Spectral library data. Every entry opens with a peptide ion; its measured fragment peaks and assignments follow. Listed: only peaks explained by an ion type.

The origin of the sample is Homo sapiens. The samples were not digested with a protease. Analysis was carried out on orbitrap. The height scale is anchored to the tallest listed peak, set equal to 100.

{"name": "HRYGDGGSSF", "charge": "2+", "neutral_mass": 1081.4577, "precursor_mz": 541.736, "msms": {"812.345": [100, "b8-H2O"],"899.376": [98, "b9-H2O"],"830.355": [95, "b8"],"1082.468": [77, "parent"],"166.087": [68, "y1"],"120.081": [47, "imm(F)"],"253.119": [47, "y2"],"629.280": [44, "b5"],"743.321": [34, "b7"],"110.072": [21, "imm(H)"],"294.168": [19, "b2"],"802.361": [18, "a8"],"889.393": [12, "a9"],"277.141": [11, "b2-NH3"],"917.387": [10, "b9"],"945.405": [9, "y9"],"235.108": [8, "y2-H2O"],"136.076": [8, "imm(Y)"],"175.072": [6, "internal SS"],"686.300": [6, "b6"],"715.326": [4, "a7"],"157.061": [4, "internal SS-H2O"],"343.654": [3, "b6++"],"147.077": [2, "internal SS-CO"],"726.294": [2, "b7-NH3"],"789.304": [1, "y8"],"363.159": [1, "b7-H2O++"]}}
Confidence in the match: secure, 99%